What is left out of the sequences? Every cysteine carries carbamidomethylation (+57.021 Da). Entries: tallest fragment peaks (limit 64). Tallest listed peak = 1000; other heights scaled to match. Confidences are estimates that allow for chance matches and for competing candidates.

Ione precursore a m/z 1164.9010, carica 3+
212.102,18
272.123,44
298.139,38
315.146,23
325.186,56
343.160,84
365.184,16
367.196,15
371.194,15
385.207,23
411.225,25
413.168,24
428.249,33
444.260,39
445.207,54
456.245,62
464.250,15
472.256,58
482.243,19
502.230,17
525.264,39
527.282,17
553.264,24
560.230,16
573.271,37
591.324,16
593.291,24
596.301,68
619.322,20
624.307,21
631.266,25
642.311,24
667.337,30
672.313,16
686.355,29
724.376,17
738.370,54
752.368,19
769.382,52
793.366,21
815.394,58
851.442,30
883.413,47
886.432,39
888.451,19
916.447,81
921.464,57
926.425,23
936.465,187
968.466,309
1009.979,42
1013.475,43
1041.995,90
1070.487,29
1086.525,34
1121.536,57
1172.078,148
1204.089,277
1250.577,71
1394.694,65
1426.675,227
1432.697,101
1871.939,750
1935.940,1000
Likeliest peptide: AAEALADPAEFPNLFPGFAEALEAEKEAEVM[Oxidation]AK
P(correct): 90%
Next best: -
Chemical formula: C157H238N36O52S
Precursor mass error: +0.1 ppm
Bonds covered: 15 of 32
Assignments:
mz,ion
212.102,int(PN)
272.123,b3
298.139,int(PAE)
325.186,int(PNL)
343.160,b4
365.184,y3
385.207,int(AEAL)
413.168,int(DPAE)
428.249,a5
445.207,int(PAEF)
456.245,b5
464.250,y4
472.256,int(FPNL)
502.230,int(PGFAE)
527.282,b6
593.291,y5
624.307,b7-H2O
642.311,b7
793.366,y7
921.464,y8
936.465,y18-CH4SO^2
968.466,y18^2
1041.995,y19^2
1086.525,b11
1121.536,y10
1204.089,y22^2
1250.577,y11
1871.939,y18-CH4SO
1935.940,y18

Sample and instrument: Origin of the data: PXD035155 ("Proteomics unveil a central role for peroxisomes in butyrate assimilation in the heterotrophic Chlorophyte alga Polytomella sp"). Organism: Polytomella sp. SAG 198.80. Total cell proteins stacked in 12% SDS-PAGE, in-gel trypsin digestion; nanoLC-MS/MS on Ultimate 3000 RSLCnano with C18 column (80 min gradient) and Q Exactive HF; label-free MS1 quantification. Sample conditions: strain: SAG 198.80; material: cells; medium: HAP medium with acetate (1 gC/L); time: exponential growth phase. Digest: trypsin. Measurements were performed with Q Exactive HF as the instrument.